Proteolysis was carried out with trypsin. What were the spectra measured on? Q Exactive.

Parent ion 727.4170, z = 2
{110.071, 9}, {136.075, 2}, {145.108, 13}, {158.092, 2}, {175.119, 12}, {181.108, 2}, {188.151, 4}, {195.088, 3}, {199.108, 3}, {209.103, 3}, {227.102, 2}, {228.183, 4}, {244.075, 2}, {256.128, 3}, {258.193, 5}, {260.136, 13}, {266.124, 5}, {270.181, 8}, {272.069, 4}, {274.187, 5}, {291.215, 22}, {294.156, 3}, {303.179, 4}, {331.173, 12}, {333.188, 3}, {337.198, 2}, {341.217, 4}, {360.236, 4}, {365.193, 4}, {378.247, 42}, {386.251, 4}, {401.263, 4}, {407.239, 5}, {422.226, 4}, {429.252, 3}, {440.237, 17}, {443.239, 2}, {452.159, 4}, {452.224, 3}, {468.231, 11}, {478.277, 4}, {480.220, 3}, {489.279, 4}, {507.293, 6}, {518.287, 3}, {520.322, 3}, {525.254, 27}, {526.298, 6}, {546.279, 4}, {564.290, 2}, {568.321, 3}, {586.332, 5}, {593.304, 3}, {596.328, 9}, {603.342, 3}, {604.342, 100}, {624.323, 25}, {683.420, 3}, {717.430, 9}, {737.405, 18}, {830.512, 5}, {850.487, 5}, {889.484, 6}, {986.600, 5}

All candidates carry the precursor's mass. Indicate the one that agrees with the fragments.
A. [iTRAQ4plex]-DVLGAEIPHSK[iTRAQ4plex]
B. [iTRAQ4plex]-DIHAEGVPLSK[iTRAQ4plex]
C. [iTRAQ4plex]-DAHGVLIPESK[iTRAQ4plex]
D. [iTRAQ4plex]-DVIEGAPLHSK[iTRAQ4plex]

[iTRAQ4plex]-DAHGVLIPESK[iTRAQ4plex], listed as C. In terms of matched b and y ions, the counts are 3 for A, 3 for B, 14 for C and 3 for D.

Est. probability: 0.99
Explained peaks:
- 604.342: y4
- 378.247: y2
- 525.254: b4
- 624.323: b5
- 291.215: y1
- 737.405: b6
- 440.237: a3
- 145.108: intact tag
- 260.136: b1
- 331.173: b2
- 468.231: b3
- 110.071: immonium H
- 596.328: a5
- 717.430: y5
- 270.181: int GVL
- 507.293: y3
- 986.600: y8
- 850.487: b7
- 586.332: y4-H2O
- 407.239: int HGVL
- 830.512: y6
- 274.187: y1-NH3
- 266.124: int AHG
- 489.279: y3-H2O
- 360.236: y2-H2O
- 365.193: int AHGV
- 303.179: a2
- 195.088: int HG
- 209.103: int AH
- 294.156: int HGV
- 199.108: int PE-CO
- 227.102: int PE
- 181.108: int AH-CO